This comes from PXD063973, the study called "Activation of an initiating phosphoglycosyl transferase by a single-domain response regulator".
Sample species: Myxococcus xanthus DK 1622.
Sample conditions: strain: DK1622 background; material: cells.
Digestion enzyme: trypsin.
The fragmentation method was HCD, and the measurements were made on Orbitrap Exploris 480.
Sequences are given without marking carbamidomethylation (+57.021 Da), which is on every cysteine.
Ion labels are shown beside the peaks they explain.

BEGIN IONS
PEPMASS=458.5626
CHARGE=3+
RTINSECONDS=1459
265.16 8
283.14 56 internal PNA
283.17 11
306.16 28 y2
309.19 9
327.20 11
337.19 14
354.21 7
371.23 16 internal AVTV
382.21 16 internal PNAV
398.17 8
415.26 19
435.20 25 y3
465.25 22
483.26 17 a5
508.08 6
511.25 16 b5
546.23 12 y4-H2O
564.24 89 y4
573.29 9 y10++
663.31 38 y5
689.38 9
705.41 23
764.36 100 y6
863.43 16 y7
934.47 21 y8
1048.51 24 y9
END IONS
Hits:
- DLPNAVTVEEMR (99%)
Modified residues: none; Error: +0.2 ppm; Explained intensity: 77%; Bond coverage: 9 of 11; Protein match: Mutual gliding-motility protein MglA (mglA, Q1DB04); Residues: 144-155; Precursor neutral mass: 1372.666 Da; Order taken from the database: D1-L2, M11-R12